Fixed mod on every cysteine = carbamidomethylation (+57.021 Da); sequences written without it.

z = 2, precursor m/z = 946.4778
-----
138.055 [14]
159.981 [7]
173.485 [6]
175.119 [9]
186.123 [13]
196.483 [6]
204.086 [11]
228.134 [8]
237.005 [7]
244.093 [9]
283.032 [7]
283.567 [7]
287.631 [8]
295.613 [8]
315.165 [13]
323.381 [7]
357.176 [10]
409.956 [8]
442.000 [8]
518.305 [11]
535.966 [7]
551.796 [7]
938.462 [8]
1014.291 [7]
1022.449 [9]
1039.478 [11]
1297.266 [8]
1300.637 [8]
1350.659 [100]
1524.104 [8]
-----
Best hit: INEGKPTLYQDDTNKR
Estimated probability: 90%
Also possible: none in contention
Modified residues: none | Calculated monoisotopic mass: 1890.9436 Da | Matched intensity: 55% | Bonds covered: 6 of 15 | Organism: Sparus aurata | Order taken from the database: I1-N2, G4-K5, P6-L8, Y9-D12, T13-K15
Matched peaks: 175.119 (y1), 186.123 (int GK), 228.134 (b2), 244.093 (int NE), 315.165 (int EGK), 357.176 (b3), 518.305 (y4), 1022.449 (y8-NH3), 1039.478 (y8), 1350.659 (y11)

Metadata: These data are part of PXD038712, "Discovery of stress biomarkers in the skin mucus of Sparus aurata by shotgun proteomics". The sample was taken from Sparus aurata. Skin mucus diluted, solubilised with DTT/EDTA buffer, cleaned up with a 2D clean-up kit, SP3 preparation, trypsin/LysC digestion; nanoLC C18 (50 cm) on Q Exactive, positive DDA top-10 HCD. Recorded for this sample: material: skin mucus; treatment: hypoxia. Digested with trypsin. The data come from Q Exactive.